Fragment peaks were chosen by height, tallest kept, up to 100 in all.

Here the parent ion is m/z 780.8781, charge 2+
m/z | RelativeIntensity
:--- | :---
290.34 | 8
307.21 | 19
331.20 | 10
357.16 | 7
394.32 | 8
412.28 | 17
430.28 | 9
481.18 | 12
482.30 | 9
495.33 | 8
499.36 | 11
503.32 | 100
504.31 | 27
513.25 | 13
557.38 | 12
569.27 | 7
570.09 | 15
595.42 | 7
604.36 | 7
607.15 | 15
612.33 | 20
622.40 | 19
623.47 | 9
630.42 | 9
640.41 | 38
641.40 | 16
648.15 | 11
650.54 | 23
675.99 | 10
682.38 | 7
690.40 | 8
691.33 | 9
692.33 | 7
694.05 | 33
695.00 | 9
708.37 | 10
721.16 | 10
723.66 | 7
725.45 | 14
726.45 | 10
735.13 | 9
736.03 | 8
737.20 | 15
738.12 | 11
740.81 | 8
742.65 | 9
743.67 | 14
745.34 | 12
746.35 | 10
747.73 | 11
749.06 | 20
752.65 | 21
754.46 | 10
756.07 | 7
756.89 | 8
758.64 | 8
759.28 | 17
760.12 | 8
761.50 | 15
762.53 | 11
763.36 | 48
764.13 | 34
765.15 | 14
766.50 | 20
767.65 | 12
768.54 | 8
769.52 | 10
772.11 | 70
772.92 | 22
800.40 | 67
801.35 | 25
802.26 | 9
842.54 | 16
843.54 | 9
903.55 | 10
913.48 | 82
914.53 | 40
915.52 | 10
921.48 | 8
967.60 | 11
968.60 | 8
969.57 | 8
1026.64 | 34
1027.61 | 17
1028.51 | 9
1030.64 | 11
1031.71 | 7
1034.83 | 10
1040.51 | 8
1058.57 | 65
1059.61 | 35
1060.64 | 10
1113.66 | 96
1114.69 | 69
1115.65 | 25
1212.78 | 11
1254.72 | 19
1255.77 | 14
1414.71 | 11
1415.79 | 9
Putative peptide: SSSSVSLLC(+57.02)HPVC(+57.02)K, almost certain
PTMs: carbamidomethylation on C9 and carbamidomethylation on C13
Chemical formula: C64H109N19O22S2
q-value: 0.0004
From protein: Keratin-associated protein 10-6 (KRTAP10-6, P60371)
Location: 300-313
Protein's organism: Homo sapiens
Fragment annotation: 307.21 [y2], 331.20 [b4-H2O], 430.28 [b5-H2O], 503.32 [y4], 504.31 [y4 isotope], 557.38 [y9²⁺], 622.40 [y5-H2O], 623.47 [y5-H2O isotope], 630.42 [b7-H2O], 640.41 [y5], 641.40 [y5 isotope], 650.54 [y11²⁺], 694.05 [y12²⁺], 761.50 [b8], 772.11 [precursor-H2O²⁺], 800.40 [y6], 801.35 [y6 isotope], 903.55 [b9-H2O], 913.48 [y7], 914.53 [y7 isotope], 921.48 [b9], 1026.64 [y8], 1027.61 [y8 isotope], 1040.51 [b10-H2O], 1058.57 [b10], 1059.61 [b10 isotope], 1113.66 [y9], 1114.69 [y9 isotope], 1212.78 [y10], 1254.72 [b12], 1255.77 [b12 isotope], 1414.71 [b13], 1415.79 [b13 isotope]

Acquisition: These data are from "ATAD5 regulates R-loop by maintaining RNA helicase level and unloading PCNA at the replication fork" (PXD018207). Species of origin: Homo sapiens. Sample conditions: strain: HEK293T; material: nuclear extract; extract: Strep-Tactin pull-down. Protease: trypsin. Recorded with CID fragmentation (instrument: Orbitrap Fusion Lumos). Fragment masses are of low resolution, good to about 0.5 m/z.